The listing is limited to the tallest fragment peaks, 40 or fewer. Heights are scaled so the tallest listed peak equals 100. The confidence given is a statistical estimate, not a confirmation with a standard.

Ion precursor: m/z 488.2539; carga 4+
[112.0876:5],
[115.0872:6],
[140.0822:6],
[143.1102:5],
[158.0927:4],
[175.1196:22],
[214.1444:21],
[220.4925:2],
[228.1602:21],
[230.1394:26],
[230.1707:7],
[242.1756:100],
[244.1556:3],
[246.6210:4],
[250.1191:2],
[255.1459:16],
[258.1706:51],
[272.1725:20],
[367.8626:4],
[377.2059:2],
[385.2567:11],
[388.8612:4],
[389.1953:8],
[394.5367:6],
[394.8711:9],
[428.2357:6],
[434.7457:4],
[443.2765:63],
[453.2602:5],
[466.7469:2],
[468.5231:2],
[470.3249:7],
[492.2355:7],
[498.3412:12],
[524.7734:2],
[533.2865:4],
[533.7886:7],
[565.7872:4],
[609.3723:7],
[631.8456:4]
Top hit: [TMT6plex]-M[Oxidation]DGNLRQS[Phospho]PQLLPR (confidence 99%)
Formula: C76[13C]4H138N24[15N]O27PS
Monoisotopic mass: 1948.9757 Da
Mass error: +5.5 ppm
Backbone bonds with an ion: 7 of 13
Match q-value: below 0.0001
Protein: Metaxin (Mtx3, D3YTP3)
Location: 277-290
Neutral mass: 1948.986 Da
Ions assigned:
[112.0876:5] (Imm-R-NH3),
[115.0872:6] (unknown),
[140.0822:6] (unknown),
[143.1102:5] (unknown),
[158.0927:4] (y1-NH3),
[175.1196:22] (y1),
[214.1444:21] (unknown),
[220.4925:2] (unknown),
[228.1602:21] (unknown),
[230.1394:26] (unknown),
[230.1707:7] (intact tag),
[242.1756:100] (unknown),
[244.1556:3] (unknown),
[246.6210:4] (unknown),
[250.1191:2] (unknown),
[255.1459:16] (y2-NH3),
[258.1706:51] (unknown),
[272.1725:20] (y2),
[367.8626:4] (unknown),
[377.2059:2] (b1),
[385.2567:11] (y3),
[388.8612:4] (unknown),
[389.1953:8] (unknown),
[394.5367:6] (unknown),
[394.8711:9] (unknown),
[428.2357:6] (b2-CH4SO),
[434.7457:4] (unknown),
[443.2765:63] (unknown),
[453.2602:5] (unknown),
[466.7469:2] (b6²⁺),
[468.5231:2] (unknown),
[470.3249:7] (unknown),
[492.2355:7] (b2),
[498.3412:12] (y4),
[524.7734:2] (unknown),
[533.2865:4] (unknown),
[533.7886:7] (unknown),
[565.7872:4] (unknown),
[609.3723:7] (y5-NH3),
[631.8456:4] (unknown)

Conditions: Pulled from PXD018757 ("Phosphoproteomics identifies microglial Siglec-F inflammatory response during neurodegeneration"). The specimen is from Mus musculus. The sample: method: TMT labelled, phosphopeptide enrichment, LC-MS/MS. Proteins were digested with trypsin. Ions fragmented via HCD.